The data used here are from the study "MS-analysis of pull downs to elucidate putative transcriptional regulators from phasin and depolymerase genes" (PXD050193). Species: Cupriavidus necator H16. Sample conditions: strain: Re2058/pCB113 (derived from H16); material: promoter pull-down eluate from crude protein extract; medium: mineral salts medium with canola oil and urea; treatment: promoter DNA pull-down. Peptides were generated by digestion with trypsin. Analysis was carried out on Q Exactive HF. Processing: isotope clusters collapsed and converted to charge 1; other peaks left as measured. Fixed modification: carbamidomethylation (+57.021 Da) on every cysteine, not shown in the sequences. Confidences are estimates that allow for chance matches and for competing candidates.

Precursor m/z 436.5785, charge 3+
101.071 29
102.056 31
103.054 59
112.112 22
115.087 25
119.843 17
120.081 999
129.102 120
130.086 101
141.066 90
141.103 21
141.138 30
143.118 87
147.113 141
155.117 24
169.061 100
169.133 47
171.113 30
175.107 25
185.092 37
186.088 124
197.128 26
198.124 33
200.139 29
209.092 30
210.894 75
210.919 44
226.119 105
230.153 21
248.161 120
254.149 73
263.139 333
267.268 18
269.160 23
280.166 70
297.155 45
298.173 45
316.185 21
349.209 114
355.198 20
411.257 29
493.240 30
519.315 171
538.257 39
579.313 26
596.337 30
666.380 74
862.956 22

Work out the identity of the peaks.
147.113,y1
248.161,y2
349.209,y3
175.107,y3++
519.315,y5
666.380,y6
186.088,b2
129.102,y1-H2O
130.086,y1-NH3
230.153,y2-H2O
169.061,b2-NH3
143.118,int GL-CO
171.113,int GL
316.185,int LTT
102.056,immonium E
120.081,immonium F

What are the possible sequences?
ANLETLFGLTTK
Conf.: 0.99

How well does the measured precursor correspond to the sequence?
The error is +0.3 ppm relative to the theoretical m/z of 436.5784.

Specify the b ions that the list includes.
b2.

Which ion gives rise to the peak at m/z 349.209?
m/z 349.209 is due to y3, that is, the last 3 residues (TTK), charge 1+.

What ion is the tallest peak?
m/z 120.081 is identified as immonium F, representing the immonium ion of phenylalanine.